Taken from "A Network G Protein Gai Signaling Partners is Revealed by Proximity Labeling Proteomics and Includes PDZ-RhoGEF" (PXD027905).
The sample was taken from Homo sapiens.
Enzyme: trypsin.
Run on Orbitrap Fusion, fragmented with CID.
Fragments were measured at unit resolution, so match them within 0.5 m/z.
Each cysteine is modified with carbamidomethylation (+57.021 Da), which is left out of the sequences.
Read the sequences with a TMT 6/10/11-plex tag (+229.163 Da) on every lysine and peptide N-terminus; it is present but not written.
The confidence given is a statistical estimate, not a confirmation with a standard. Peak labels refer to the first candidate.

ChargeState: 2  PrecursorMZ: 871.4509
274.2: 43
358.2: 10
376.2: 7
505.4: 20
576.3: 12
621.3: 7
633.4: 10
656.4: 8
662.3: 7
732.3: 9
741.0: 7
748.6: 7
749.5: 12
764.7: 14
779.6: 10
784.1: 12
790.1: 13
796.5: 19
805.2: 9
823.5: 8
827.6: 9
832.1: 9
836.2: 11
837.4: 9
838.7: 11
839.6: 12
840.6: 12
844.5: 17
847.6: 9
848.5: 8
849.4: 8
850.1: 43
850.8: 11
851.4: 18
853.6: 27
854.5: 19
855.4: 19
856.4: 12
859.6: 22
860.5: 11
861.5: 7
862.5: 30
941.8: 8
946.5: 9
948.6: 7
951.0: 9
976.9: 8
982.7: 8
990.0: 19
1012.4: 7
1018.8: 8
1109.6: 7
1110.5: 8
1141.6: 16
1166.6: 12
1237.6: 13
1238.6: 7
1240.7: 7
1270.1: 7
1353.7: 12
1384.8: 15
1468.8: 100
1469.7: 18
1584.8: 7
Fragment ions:
ion	m/z
y2	274.2
y7	859.6
y8	946.5
y9	1109.6
y10	1166.6
y11	1237.6
y12	1384.8
b1	358.2
b2	505.4
b3	576.3
b4	633.4
b5	796.5
b7	1012.4
b8	1141.6
b9	1240.7
b10	1353.7
b11	1468.8
parent-H2O(2+)	862.5
y7 13C	860.5
y11 13C	1238.6
b11 13C	1469.7
Leading candidate: QFAGYSEEVLDVR (confidence 0.99)
Modified residues: only the fixed ones; Monoisotopic mass: 1740.8886 Da; Intensity explained: 45%; Bond coverage: 11 of 12; Protein: Transducin beta-like protein 3 (TBL3, Q12788); Location: 329-341; Organism: Homo sapiens; Measured neutral mass: 1740.887 Da